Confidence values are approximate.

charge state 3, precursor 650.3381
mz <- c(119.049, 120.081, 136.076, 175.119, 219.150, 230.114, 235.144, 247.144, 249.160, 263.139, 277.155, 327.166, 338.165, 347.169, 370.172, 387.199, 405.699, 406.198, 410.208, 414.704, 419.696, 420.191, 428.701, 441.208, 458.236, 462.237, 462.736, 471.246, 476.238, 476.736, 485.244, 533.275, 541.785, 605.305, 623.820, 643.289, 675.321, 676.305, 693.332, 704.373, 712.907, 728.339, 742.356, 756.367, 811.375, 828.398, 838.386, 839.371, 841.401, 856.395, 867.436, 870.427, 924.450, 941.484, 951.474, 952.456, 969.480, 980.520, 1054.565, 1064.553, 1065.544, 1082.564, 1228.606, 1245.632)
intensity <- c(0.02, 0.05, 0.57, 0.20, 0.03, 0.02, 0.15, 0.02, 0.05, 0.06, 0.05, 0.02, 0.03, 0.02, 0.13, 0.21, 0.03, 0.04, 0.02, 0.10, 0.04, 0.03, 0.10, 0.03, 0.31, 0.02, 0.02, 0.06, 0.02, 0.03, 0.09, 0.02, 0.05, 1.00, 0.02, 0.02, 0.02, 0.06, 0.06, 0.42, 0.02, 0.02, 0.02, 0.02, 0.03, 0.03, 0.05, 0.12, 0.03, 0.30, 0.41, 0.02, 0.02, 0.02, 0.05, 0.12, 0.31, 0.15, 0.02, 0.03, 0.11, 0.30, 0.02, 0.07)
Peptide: QVVHDNYLLYVFAPDR
ID confidence: secure, 99%
Close rivals: n/a
Modifications: none
Molecular formula: C91H133N23O25
Precursor mass error: +4.2 ppm
Bond coverage: 9 of 15
Species: Homo sapiens
Neutral mass: 1947.992 Da
Fragment ions:
- immonium F, 120.081
- immonium Y, 136.076
- y1, 175.119
- VF-CO internal, 219.150
- YV-CO internal, 235.144
- VF internal, 247.144
- YL-CO internal, 249.160
- YV internal, 263.139
- YL internal, 277.155
- b6-H2O++, 338.165
- b6++, 347.169
- y3-NH3, 370.172
- y3, 387.199
- YVF internal, 410.208
- b7-H2O++, 419.696
- b7-NH3++, 420.191
- b7++, 428.701
- y4-NH3, 441.208
- y4, 458.236
- b8-H2O++, 476.238
- b8-NH3++, 476.736
- b8++, 485.244
- b9-NH3++, 533.275
- b9++, 541.785
- y5, 605.305
- b6-H2O, 675.321
- b6-NH3, 676.305
- b6, 693.332
- y6, 704.373
- a7, 828.398
- b7-H2O, 838.386
- b7-NH3, 839.371
- b7, 856.395
- y7, 867.436
- a8, 941.484
- b8-H2O, 951.474
- b8-NH3, 952.456
- b8, 969.480
- y8, 980.520
- a9, 1054.565
- b9-H2O, 1064.553
- b9-NH3, 1065.544
- b9, 1082.564
- b10-NH3, 1228.606
- b10, 1245.632

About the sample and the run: Sampled organism(s): Homo sapiens. Fragmentation = HCD.